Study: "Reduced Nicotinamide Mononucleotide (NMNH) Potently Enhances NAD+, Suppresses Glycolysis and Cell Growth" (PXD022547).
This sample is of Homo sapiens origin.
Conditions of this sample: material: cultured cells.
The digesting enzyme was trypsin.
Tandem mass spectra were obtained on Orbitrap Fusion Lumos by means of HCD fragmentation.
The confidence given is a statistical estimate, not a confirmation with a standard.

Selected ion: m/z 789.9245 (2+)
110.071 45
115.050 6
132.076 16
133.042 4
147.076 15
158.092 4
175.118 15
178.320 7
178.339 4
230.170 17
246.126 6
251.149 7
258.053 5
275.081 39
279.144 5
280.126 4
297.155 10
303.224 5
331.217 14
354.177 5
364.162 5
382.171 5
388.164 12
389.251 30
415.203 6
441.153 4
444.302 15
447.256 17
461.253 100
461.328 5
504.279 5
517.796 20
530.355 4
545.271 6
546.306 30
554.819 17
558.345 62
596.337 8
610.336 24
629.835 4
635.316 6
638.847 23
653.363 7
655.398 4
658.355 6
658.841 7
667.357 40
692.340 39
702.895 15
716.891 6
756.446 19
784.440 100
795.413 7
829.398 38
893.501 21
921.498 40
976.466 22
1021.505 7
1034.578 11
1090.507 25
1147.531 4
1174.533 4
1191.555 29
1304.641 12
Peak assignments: 147.076 -> y(1) +Q; 545.271 -> y(6); 658.355 -> y(7) +L; 795.413 -> y(8) +H; 1021.505 -> y(10) +PE; 331.217 -> b(1) +[+229.1629]-T; 444.302 -> b(2) +L; 558.345 -> b(3) +N; 655.398 -> b(4) +P; 784.440 -> b(5) +E; 921.498 -> b(6) +H; 461.253 -> b(6)++; 1034.578 -> b(7) +L; 517.796 -> b(7)++; 546.306 -> b(8)++ +G; 610.336 -> b(9)++ +Q; 638.847 -> b(10)++ +G; 667.357 -> b(11)++ +G; 716.891 -> b(12)++ +V; 629.835 -> b(10)-H2O++; 658.841 -> b(11)-NH3++; 303.224 -> a(1); 530.355 -> a(3); 756.446 -> a(5); 893.501 -> a(6); 115.050 -> int GG; 251.149 -> int HL; 364.162 -> int PEH; 110.071 -> imm. H; 230.170 -> whole tag
Peptide matches:
1. [+229.1629]-TLNPEHLGQGGVQ 99%
Elemental formula: C65[13C]4H112N19[15N]O22
Precursor error: -1.3 ppm
Backbone bonds with an ion: 12 of 12
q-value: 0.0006
Taxon: Bos taurus
Observed mass: 1577.834 Da